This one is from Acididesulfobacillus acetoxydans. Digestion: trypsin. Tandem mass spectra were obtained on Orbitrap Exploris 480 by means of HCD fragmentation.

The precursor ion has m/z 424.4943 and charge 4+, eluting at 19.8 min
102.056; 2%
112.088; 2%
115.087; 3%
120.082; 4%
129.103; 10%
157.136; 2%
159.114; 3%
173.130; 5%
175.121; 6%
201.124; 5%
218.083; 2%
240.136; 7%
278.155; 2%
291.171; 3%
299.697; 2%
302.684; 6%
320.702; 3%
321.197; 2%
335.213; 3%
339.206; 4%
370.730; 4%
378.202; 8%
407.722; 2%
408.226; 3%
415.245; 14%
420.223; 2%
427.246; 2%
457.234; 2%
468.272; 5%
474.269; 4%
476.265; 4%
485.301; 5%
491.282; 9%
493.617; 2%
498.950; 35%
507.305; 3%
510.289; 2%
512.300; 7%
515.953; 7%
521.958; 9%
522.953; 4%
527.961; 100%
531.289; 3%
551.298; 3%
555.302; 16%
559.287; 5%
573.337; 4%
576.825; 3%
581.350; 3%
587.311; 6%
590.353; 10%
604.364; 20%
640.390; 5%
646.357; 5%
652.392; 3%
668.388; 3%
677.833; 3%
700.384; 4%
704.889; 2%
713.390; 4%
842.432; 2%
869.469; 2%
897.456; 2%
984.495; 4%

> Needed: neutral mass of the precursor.
In daltons, 1693.948, from (m/z − 1.00728) × 4.

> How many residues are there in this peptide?
It contains 15 residues.

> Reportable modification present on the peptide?
No modifications to list.

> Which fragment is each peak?
175.121 [y1]; 485.301 [y4]; 299.697 [y5^2]; 335.213 [y6^2]; 370.730 [y7^2]; 512.300 [y9^2]; 576.825 [y10^2]; 498.950 [y13^3]; 527.961 [y14^3]; 201.124 [b2]; 468.272 [y4-17]; 581.350 [y5-17]; 652.392 [y6-17]; 646.357 [y11-17^2]; 173.130 [a2]; 339.206 [int(AIGP)]; 102.056 [imm E]; 112.088 [imm R-17]

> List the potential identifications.
ISSVREPWAAIGPRR, probability 0.99

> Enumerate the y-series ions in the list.
y1, y4, y5, y6, y7, y9, y10, y13 and y14.

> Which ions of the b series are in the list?
b2.

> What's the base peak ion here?
m/z 527.961 corresponds to y14^3, i.e. the last 14 residues (SSVREPWAAIGPRR), charge 3+.